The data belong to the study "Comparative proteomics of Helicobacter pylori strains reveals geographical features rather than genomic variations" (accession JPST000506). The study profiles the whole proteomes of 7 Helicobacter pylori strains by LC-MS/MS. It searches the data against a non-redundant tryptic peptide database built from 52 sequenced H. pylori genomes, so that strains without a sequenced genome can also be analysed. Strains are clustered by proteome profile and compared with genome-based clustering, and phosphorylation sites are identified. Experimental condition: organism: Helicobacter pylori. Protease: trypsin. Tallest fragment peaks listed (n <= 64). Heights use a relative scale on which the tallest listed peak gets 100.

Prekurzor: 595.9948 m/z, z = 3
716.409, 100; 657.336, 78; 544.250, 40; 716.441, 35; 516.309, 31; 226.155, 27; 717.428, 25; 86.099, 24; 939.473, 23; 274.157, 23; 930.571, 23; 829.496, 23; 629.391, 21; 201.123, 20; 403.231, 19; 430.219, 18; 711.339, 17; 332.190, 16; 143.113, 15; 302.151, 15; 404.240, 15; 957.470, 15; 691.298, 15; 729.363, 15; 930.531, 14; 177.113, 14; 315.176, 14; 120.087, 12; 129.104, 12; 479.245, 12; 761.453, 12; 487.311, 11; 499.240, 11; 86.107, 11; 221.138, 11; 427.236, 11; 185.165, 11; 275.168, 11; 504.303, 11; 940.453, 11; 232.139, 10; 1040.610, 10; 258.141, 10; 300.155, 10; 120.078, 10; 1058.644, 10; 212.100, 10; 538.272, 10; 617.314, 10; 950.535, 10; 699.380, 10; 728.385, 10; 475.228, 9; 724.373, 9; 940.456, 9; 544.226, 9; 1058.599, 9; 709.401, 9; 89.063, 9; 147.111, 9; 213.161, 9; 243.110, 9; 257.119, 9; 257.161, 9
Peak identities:
147.11,y1
201.12,int. IS
257.16,y2-H2O
258.14,y2-NH3
274.16,a2
275.17,y2
302.15,b2
332.19,y3
403.23,y4
430.22,b3
516.31,y5
544.25,b4
629.39,y6
657.34,b5
711.34,b6-NH3
716.44,y7
728.39,b6
829.50,y8
930.57,y9
939.47,b8-H2O
940.46,b8-NH3
957.47,b8
1040.61,y10-H2O
1058.60,y10
Best hit: (+57.02)-IMQNIAQTISLIAGQK
Match confidence: medium